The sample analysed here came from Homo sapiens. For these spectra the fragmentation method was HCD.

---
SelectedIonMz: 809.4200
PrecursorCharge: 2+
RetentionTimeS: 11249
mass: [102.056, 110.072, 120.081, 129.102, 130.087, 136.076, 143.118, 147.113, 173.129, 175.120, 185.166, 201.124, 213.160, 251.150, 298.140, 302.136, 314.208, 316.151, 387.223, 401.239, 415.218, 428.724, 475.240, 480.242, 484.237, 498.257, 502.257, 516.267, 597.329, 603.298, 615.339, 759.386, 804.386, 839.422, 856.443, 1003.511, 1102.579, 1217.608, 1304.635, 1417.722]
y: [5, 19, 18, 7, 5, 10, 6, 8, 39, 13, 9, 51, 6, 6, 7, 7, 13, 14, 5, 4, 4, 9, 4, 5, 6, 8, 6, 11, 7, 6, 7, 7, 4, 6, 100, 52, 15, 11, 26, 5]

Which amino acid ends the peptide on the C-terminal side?
R, that is, arginine.

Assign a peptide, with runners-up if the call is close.
* SLLSDVFPGVQYHR (99%)

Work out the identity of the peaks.
ion	m/z
y1	175.120
y3	475.240
y4	603.298
y6	759.386
y7	856.443
y7(2+)	428.724
y8	1003.511
y8(2+)	502.257
y9	1102.579
y10	1217.608
y11	1304.635
y12	1417.722
b2	201.124
b3	314.208
b4	401.239
b5	516.267
b6	615.339
y7-17	839.422
b5-18	498.257
b6-18	597.329
a2	173.129
LSD-18 internal	298.140
SDV internal	302.136
LSD internal	316.151
LSDV internal	415.218
imm. H	110.072
imm. F	120.081
imm. Y	136.076

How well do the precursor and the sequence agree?
Theoretical m/z 809.4228; mass error -3.5 ppm.

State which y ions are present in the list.
y1, y3, y4, y6, y7, y8, y9, y10, y11 and y12.

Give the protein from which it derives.
Cytoplasmic dynein 1 heavy chain 1 (DYNC1H1, Q14204), residues 2159 to 2172.

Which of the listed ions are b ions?
b2, b3, b4, b5 and b6.